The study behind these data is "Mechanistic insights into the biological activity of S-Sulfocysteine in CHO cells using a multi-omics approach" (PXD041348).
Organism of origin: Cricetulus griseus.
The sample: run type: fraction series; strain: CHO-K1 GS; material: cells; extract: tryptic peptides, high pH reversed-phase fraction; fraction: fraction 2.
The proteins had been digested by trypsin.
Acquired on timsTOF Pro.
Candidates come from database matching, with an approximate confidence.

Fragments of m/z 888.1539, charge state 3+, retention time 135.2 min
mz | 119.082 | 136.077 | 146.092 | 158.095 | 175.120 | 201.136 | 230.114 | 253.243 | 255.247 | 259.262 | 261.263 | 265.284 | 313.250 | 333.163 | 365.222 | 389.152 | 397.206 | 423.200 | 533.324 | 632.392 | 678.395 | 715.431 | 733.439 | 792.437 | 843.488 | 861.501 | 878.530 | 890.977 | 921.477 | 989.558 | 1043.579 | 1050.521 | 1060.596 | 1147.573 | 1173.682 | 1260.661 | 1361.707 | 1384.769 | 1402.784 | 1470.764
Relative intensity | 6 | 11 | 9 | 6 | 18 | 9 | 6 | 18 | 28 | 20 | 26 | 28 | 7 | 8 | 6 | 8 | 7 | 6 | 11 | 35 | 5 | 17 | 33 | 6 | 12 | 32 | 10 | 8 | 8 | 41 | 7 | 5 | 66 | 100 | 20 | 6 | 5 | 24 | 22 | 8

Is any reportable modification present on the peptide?
Yes, modified as follows: a TMTpro tag on the N-terminus.

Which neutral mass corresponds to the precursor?
It comes to 2661.440 Da, via (m/z − 1.00728) × 3.

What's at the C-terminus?
Arginine, written R.

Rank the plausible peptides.
(+304.21)-VEVTQQALQTLPEENYQVLR
P(correct): 0.99

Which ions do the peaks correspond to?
{"y1": 175.120, "y5": 678.395, "y6": 792.437, "y7": 921.477, "y8": 1050.521, "y9": 1147.573, "y10": 1260.661, "y11": 1361.707, "b2": 533.324, "b3": 632.392, "b4": 733.439, "b5": 861.501, "b6": 989.558, "b7": 1060.596, "b8": 1173.682, "b10": 1402.784, "y1-NH3": 158.095, "b4-H2O": 715.431, "b5-H2O": 843.488, "b7-NH3": 1043.579, "b10-H2O": 1384.769, "internal-TQ": 230.114, "imm. Y": 136.077}

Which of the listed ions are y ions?
y1, y5, y6, y7, y8, y9, y10 and y11.

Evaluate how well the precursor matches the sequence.
Calc. m/z 888.1506, error +3.8 ppm.

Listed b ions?
b2, b3, b4, b5, b6, b7, b8 and b10.